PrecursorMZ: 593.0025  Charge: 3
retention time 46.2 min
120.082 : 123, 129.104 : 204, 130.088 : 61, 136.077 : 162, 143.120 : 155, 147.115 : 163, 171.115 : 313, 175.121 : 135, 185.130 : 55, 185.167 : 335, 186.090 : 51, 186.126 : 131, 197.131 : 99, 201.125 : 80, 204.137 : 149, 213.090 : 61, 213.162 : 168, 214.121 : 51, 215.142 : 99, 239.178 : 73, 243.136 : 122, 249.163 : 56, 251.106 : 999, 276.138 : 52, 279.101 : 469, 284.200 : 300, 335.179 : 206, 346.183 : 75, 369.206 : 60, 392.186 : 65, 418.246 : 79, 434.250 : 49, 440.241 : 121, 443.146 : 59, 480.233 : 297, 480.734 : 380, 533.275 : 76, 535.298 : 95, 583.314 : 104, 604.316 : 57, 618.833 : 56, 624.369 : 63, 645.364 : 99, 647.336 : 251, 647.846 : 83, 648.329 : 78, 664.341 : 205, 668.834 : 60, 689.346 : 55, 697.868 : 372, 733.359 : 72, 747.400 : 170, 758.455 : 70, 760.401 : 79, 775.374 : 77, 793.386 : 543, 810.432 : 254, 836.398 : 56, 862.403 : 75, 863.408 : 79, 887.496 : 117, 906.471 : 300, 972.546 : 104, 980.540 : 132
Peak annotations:
175.12  y1 +R
369.21  y2 +H[Carbamidomethyl]
440.24  y3 +A
624.37  y5 +AI
810.43  y7 +GE
980.54  y9 +GI
583.31  y11^2 +GQ
618.83  y12^2 +A
697.87  y14^2 +TG
747.40  y15^2 +V
171.12  b2 +VA
284.20  b3 +L
143.12  a2
186.09  int. GAG
Candidates:
1) VALVTGAGQGIGEAIAH[Carbamidomethyl]R, 90%
Precursor error: +12.1 ppm | Matched intensity: 23% | Bond coverage: 11 of 17 | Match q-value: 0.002 | Order not fixed by the main ion series: V1-A2, T5-G6, G8-Q9, G10-I11, G12-E13, A14-I15

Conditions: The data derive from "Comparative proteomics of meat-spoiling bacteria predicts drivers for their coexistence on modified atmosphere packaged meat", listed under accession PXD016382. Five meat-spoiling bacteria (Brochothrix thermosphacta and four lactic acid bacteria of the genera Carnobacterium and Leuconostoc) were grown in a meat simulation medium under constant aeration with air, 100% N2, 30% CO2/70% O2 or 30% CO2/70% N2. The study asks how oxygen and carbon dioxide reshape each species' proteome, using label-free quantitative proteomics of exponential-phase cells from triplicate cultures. Conditions of this sample: material: bacterial cells; medium: meat simulation medium; time: exponential growth phase. Proteins were cut into peptides with trypsin. Data were collected with HCD fragmentation on Q Exactive HF-X.